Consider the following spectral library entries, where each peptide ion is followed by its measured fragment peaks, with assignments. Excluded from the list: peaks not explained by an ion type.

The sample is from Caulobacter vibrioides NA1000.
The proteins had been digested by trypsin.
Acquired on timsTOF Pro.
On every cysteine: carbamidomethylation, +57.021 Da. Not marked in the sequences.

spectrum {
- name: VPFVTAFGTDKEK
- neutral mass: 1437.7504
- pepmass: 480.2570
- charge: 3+
1. [330.175] 74 (y6-H2O++)
2. [344.195] 72 (b3)
3. [386.241] 54 (y3-H2O)
4. [404.246] 93 (y3)
5. [447.235] 65 (y12+++)
6. [498.755] 75 (y9++)
7. [620.315] 56 (y5)
8. [677.350] 82 (y6)
9. [824.421] 59 (y7)
10. [996.505] 100 (y9)
}
ID confidence: high, 99%

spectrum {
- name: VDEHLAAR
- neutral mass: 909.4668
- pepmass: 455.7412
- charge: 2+
1. [246.155] 3 (y2)
2. [249.097] 6 (internal EH-H2O)
3. [251.149] 5 (internal HL)
4. [267.107] 6 (internal EH)
5. [300.165] 4 (y3-NH3)
6. [317.191] 34 (y3)
7. [362.181] 4 (internal EHL-H2O)
8. [364.125] 5 (internal DEH-H2O)
9. [380.190] 4 (internal EHL)
10. [382.135] 18 (internal DEH)
11. [430.276] 100 (y4)
12. [453.209] 16 (a4)
13. [481.203] 14 (b4)
14. [495.219] 8 (internal DEHL)
15. [550.306] 5 (y5-NH3)
16. [566.290] 3 (a5)
17. [567.335] 91 (y5)
18. [594.289] 6 (b5)
19. [665.328] 3 (b6)
20. [678.367] 25 (y6-H2O)
21. [679.353] 3 (y6-NH3)
22. [696.377] 54 (y6)
23. [793.393] 5 (y7-H2O)
24. [794.381] 4 (y7-NH3)
25. [811.404] 91 (y7)
26. [910.473] 45 (parent)
}
ID confidence: high, 99%